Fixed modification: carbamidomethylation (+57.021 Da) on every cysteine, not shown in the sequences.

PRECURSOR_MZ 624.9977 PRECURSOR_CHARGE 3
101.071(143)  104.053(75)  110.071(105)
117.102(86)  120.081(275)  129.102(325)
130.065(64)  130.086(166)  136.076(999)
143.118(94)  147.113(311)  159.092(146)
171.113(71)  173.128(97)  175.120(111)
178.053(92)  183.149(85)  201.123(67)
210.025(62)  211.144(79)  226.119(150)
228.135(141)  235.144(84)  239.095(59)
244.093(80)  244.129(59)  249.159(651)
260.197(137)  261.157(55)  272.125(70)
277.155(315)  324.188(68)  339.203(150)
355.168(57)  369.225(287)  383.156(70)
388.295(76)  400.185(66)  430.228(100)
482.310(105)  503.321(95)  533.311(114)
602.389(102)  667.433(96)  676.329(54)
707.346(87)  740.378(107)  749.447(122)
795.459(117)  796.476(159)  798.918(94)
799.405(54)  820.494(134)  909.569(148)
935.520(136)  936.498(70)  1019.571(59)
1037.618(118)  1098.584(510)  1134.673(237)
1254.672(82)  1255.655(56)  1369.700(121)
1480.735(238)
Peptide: LYVQDGVYDAFVDKLK
Match confidence: 99%
PTMs: none
Bond coverage: 12 of 15
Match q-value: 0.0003
Precursor neutral mass: 1871.971 Da
Peak identities:
101.071(143)(immonium Q)  104.053(75)(n/a)  110.071(105)(n/a)
117.102(86)(n/a)  120.081(275)(immonium F)  129.102(325)(y1-H2O)
130.065(64)(n/a)  130.086(166)(y1-NH3)  136.076(999)(immonium Y)
143.118(94)(n/a)  147.113(311)(y1)  159.092(146)(n/a)
171.113(71)(n/a)  173.128(97)(n/a)  175.120(111)(n/a)
178.053(92)(n/a)  183.149(85)(n/a)  201.123(67)(n/a)
210.025(62)(n/a)  211.144(79)(n/a)  226.119(150)(n/a)
228.135(141)(internal-VQ)  235.144(84)(n/a)  239.095(59)(n/a)
244.093(80)(internal-QD)  244.129(59)(internal-DK)  249.159(651)(a2)
260.197(137)(y2)  261.157(55)(n/a)  272.125(70)(internal-DGV)
277.155(315)(b2)  324.188(68)(n/a)  339.203(150)(n/a)
355.168(57)(n/a)  369.225(287)(n/a)  383.156(70)(n/a)
388.295(76)(y3)  400.185(66)(internal-VQDG)  430.228(100)(n/a)
482.310(105)(n/a)  503.321(95)(y4)  533.311(114)(n/a)
602.389(102)(y5)  667.433(96)(n/a)  676.329(54)(b6)
707.346(87)(n/a)  740.378(107)(y13-H2O^2)  749.447(122)(n/a)
795.459(117)(n/a)  796.476(159)(n/a)  798.918(94)(y14^2)
799.405(54)(n/a)  820.494(134)(y7)  909.569(148)(n/a)
935.520(136)(y8)  936.498(70)(n/a)  1019.571(59)(n/a)
1037.618(118)(n/a)  1098.584(510)(y9)  1134.673(237)(n/a)
1254.672(82)(y11)  1255.655(56)(n/a)  1369.700(121)(y12)
1480.735(238)(y13-NH3)

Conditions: Digestion: trypsin. Fragment peaks have been charge-reduced to 1+ wherever their charge could be determined.